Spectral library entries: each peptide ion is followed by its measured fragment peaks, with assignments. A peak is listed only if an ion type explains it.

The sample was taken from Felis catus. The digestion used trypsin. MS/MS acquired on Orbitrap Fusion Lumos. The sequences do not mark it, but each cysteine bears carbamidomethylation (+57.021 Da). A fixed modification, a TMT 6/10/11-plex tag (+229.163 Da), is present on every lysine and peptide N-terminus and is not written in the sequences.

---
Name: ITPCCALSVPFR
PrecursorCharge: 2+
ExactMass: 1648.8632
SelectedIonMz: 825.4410
mzs: [112.087, 120.081, 133.043, 158.092, 175.119, 199.108, 217.133, 230.171, 245.129, 258.091, 305.161, 315.260, 343.255, 351.198, 392.107, 402.214, 416.308, 418.122, 419.241, 444.303, 489.159, 518.309, 602.244, 605.341, 701.388, 718.426, 789.464, 816.433, 861.415, 932.454, 949.492, 1045.535, 1104.575, 1109.528, 1114.556, 1132.567, 1206.574, 1213.621, 1231.642, 1307.620]
intensities: [29, 78, 57, 56, 219, 42, 66, 999, 79, 44, 60, 441, 470, 33, 44, 237, 47, 81, 276, 377, 125, 69, 75, 89, 74, 40, 50, 79, 75, 158, 138, 88, 32, 47, 128, 197, 633, 68, 60, 436]
ion: ["imm(R-NH3)", "imm(F)", "imm(C(cam))", "y(1)-NH3", "y(1)", "int TP", "int PF-CO", "tag ion", "int PF", "int PC", "y(2)-NH3", "a(1)", "b(1)", "y(6)-NH3^2+", "int CCA", "y(3)-NH3", "a(2)", "int PCC", "y(3)", "b(2)", "int PCCA", "y(4)", "int PCCAL", "y(5)", "b(4)", "y(6)", "y(7)", "precursor-H2O^2+", "b(5)", "b(6)", "y(8)", "b(7)", "a(8)", "y(9)", "b(8)-H2O", "b(8)", "y(10)", "b(9)-H2O", "b(9)", "y(11)"]
Assignment confidence: high

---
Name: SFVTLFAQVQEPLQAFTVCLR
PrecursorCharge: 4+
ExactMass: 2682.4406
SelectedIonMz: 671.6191
mzs: [101.071, 120.081, 133.043, 175.119, 183.149, 191.118, 200.103, 200.140, 211.145, 219.113, 228.135, 230.114, 230.170, 240.098, 246.127, 258.109, 271.177, 274.122, 288.204, 299.172, 317.203, 320.160, 339.167, 339.203, 347.172, 355.162, 357.178, 410.240, 431.207, 436.277, 448.234, 464.271, 485.237, 488.757, 535.345, 547.303, 563.341, 646.377, 648.351, 664.388, 749.477, 759.462, 777.471, 795.419, 848.446, 866.455, 896.546, 924.540, 977.492, 994.515, 995.577, 1107.593, 1123.635, 1204.651, 1222.706, 1333.693, 1461.761, 1462.752]
intensities: [136, 945, 89, 160, 178, 67, 147, 40, 100, 69, 139, 40, 131, 54, 107, 183, 48, 55, 55, 39, 97, 40, 64, 210, 94, 44, 68, 82, 100, 38, 214, 259, 37, 62, 59, 293, 386, 498, 534, 901, 98, 175, 999, 540, 37, 568, 62, 396, 102, 280, 168, 55, 176, 389, 59, 57, 43, 49]
ion: ["imm(Q)", "imm(F)", "imm(C(cam))", "y(1)", "int PL-CO", "int FA-CO", "int AQ", "int QV-CO", "int PL", "int FA", "int QV", "int QE-CO", "tag ion", "int QE-H2O", "int CL-CO", "int QE", "y(2)-NH3", "int CL", "y(2)", "int AQV", "b(1)", "int AFT", "int VQE-H2O", "int PLQ", "int FAQ", "int QEP", "int VQE", "int PLQA", "y(3)-NH3", "a(2)", "y(3)", "b(2)", "int QVQE", "y(8)-H2O^2+", "a(3)", "y(4)", "b(3)", "b(4)-H2O", "y(5)", "b(4)", "a(5)", "b(5)-H2O", "b(5)", "y(6)", "y(7)-H2O", "y(7)", "a(6)", "b(6)", "y(8)-NH3", "y(8)", "b(7)", "y(9)", "b(8)", "y(10)", "b(9)", "y(11)", "y(12)", "y(12) 13C"]
Assignment confidence: high